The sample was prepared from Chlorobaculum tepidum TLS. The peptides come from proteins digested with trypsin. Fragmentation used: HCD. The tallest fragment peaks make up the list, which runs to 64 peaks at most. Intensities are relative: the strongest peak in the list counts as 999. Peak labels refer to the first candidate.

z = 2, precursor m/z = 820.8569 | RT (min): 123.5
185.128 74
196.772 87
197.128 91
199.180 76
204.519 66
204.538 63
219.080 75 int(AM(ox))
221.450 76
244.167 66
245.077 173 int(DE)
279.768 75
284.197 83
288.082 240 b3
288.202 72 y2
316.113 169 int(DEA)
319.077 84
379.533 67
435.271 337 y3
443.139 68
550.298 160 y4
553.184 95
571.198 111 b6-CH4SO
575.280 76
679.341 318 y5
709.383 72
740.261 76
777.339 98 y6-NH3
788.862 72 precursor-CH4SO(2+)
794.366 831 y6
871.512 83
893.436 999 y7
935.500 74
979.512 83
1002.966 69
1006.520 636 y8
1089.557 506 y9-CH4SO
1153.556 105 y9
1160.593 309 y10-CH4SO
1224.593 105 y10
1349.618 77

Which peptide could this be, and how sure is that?
GDDEAM(ox)IVDEDFLR, 0.99

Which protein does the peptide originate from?
Lysine--tRNA ligase (lysS, Q8KCM7), residues 457 to 470.

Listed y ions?
y2, y3, y4, y5, y6, y7, y8, y9 and y10.

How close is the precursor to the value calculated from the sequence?
That is an error of -2.6 ppm, since the calculated m/z is 820.8591.

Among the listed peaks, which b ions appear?
b3.